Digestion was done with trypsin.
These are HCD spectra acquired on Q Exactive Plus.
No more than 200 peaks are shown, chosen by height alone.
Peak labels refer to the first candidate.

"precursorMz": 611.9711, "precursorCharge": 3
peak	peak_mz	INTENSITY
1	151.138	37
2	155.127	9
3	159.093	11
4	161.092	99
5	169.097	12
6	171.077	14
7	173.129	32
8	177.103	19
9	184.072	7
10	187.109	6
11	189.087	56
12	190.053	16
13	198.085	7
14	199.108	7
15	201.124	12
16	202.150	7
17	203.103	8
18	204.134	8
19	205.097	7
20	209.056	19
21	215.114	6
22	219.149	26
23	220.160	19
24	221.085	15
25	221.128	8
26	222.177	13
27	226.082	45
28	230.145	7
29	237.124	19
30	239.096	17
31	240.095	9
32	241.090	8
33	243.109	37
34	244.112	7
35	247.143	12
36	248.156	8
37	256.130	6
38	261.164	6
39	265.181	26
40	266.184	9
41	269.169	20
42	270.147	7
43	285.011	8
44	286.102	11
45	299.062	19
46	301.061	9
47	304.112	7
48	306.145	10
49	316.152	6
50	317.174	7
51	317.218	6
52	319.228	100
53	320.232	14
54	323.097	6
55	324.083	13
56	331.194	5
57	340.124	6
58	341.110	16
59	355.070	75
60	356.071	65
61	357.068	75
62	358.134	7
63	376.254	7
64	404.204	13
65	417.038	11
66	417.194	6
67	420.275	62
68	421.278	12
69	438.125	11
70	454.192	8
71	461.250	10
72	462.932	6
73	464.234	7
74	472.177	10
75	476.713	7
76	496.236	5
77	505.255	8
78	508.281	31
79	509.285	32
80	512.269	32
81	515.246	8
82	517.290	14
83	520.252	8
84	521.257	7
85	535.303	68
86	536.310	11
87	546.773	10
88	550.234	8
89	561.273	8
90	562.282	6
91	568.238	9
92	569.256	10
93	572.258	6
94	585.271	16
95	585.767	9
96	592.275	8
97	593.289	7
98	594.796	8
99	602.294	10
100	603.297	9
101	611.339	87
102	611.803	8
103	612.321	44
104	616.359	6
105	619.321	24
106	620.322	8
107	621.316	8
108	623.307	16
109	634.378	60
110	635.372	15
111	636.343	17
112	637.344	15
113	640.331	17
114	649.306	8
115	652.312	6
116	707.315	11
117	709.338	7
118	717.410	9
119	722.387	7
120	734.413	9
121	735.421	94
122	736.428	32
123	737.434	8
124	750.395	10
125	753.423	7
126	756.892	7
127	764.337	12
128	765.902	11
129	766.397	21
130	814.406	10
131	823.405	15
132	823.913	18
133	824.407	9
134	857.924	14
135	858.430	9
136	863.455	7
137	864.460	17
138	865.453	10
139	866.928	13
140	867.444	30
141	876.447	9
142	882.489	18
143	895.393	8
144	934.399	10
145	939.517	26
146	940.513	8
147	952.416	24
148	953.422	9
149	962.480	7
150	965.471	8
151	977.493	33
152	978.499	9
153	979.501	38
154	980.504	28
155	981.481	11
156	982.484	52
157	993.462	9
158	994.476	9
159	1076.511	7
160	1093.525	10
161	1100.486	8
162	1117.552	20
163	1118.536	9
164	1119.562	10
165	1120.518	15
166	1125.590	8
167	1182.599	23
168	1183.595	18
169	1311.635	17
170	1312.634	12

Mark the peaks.
151.138: y1 +K(+4), 222.177: y2 +A, 319.228: y3 +P, 420.275: y4 +T, 535.303: y5 +D, 634.378: y6 +V, 735.421: y7 +T, 882.489: y8 +F, 939.517: y9 +G, 1125.590: y11 +GE, 1182.599: y12 +G, 1311.635: y13 +E, 722.387: y14 2+ +K(+4), 765.902: y15 2+ +S, 823.405: y16 2+ +D, 866.928: y17 2+ +S, 189.087: b2 +TS, 304.112: b3 +D, 652.312: b6 +SK(+4)E, 709.338: b7 +G, 895.393: b9 +GE, 952.416: b10 +G, 476.713: b10 2+, 517.290: y5-H2O, 616.359: y6-H2O, 717.410: y7-H2O, 865.453: y8-NH3, 461.250: y9-H2O 2+, 756.892: y15-H2O 2+, 814.406: y16-H2O 2+, 857.924: y17-H2O 2+, 171.077: b2-H2O, 286.102: b3-H2O, 505.255: b5-H2O, 934.399: b10-H2O, 161.092: a2, 169.097: internal-PA, 173.129: internal-TV-CO, 177.103: internal-GF-CO, 199.108: internal-TP, 201.124: internal-TV, 202.150: internal-SK(+4)-H2O, 205.097: internal-GF, 220.160: internal-SK(+4), 270.147: internal-TPA, 306.145: internal-GFT, 316.152: internal-TVD, 320.232: y3 iso1, 421.278: y4 iso1, 536.310: y5 iso1, 736.428: y7 iso1, 737.434: y7 iso2, 823.913: y16 2+ iso1, 858.430: y17-H2O 2+ iso1, 940.513: y9 iso1, 953.422: b10 iso1, 1183.595: y12 iso1, 1312.634: y13 iso1

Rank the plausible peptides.
* TSDSK(+4)EGGEGFTVDTPAK(+4) | secure

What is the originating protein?
Biorientation of chromosomes in cell division protein 1-like 1 (BOD1L1, Q8NFC6), residues 1340 to 1357.

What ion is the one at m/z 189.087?
At m/z 189.087 the ion is b2, which denotes the first 2 residues (TS), charge 1+.

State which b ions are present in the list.
b2, b3, b6, b7, b9 and b10.

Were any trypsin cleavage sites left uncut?
Missed sites: 0.